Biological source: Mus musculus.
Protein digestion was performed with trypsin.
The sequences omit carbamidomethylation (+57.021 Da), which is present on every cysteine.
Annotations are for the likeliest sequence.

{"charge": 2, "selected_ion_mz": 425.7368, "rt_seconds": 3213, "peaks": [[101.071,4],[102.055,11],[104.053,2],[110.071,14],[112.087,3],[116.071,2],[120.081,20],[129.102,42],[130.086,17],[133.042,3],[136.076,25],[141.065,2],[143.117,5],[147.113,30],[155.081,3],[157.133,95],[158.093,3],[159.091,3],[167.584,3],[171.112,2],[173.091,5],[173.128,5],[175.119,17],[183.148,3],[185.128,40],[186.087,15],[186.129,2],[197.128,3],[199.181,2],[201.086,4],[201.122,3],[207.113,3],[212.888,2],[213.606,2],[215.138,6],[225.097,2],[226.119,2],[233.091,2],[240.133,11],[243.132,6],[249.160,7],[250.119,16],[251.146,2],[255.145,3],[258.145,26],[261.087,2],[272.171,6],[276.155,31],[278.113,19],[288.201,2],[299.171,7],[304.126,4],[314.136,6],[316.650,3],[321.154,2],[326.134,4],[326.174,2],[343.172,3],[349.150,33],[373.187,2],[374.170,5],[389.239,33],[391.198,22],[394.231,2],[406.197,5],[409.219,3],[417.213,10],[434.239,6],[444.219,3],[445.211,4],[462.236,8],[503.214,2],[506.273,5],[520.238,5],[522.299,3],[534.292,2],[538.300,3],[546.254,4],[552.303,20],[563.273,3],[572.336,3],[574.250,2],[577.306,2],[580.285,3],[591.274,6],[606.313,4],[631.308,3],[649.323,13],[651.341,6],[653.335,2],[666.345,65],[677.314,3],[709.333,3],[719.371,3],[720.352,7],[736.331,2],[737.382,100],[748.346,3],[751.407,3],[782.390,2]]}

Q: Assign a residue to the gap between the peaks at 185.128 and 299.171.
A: The separation is 114.043, consistent with asparagine (N) at residue mass 114.043.

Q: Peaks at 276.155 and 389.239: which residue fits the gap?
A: Subtraction gives 113.084, which matches the residue mass of leucine or isoleucine (L/I) (113.084).

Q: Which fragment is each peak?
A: y1 = 147.113; y2 = 276.155; y3 = 389.239; y4 = 552.303; y5 = 666.345; y6 = 737.382; b2 = 185.128; b3 = 299.171; b4 = 462.236; y1-H2O = 129.102; y1-NH3 = 130.086; y2-H2O = 258.145; y4-H2O = 534.292; y5-NH3 = 649.323; y6-H2O = 719.371; y6-NH3 = 720.352; b4-H2O = 444.219; b4-NH3 = 445.211; a2 = 157.133; a4 = 434.239; int(AN-CO) = 158.093; int(AN) = 186.087; int(LE-CO) = 215.138; int(LE) = 243.132; int(NY-CO) = 250.119; int(NY) = 278.113; int(ANY) = 349.150; int(NYL) = 391.198; int(YLE) = 406.197; int(NYLE) = 520.238; Imm-E = 102.055; Imm-Y = 136.076

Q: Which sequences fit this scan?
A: LANYLEK
Posterior probability: 99%

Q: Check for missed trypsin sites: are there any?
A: None were missed.

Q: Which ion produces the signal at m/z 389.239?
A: m/z 389.239 is identified as y3, representing the last 3 residues (LEK), charge 1+.

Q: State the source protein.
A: Keratin, type I cuticular Ha2 (Krt32, Q62168), residues 66 to 72 (shared; other genes: 3).